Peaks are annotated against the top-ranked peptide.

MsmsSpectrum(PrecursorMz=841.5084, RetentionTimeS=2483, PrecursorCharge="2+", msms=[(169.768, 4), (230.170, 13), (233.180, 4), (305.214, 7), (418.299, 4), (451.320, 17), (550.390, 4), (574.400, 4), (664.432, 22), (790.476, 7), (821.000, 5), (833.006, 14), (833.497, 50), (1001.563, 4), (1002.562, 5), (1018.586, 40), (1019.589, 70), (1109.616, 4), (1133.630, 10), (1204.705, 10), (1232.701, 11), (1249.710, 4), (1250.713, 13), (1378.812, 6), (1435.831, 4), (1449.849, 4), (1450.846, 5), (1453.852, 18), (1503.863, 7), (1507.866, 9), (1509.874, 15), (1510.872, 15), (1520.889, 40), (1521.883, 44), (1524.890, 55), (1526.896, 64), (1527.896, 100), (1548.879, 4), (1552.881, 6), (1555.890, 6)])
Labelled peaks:
intact tag: 305.214
b1: 418.299
y1: 451.320
y2: 550.390
b2: 574.400
y3: 664.432
b4: 790.476
b6-NH3: 1001.563
b6: 1018.586
Possible peptides:
- (tmtpro)-LRSEIDNVK(tmtpro), probability 0.99
Modified residues: a TMTpro tag on the N-terminus and a TMTpro tag on K9
Chemical formula: C61[13C]14H130N16[15N]4O22
Monoisotopic mass: 1681.0020 Da
Precursor error: +0.2 ppm
Matched intensity: 15%
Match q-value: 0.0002
Measured neutral mass: 1681.002 Da
Stretches of unproven order: S3-E4, I5-D6

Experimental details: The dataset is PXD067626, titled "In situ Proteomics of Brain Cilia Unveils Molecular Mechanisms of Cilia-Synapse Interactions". Biological source: Mus musculus. For digestion, trypsin was used. Fragment ions were generated by HCD.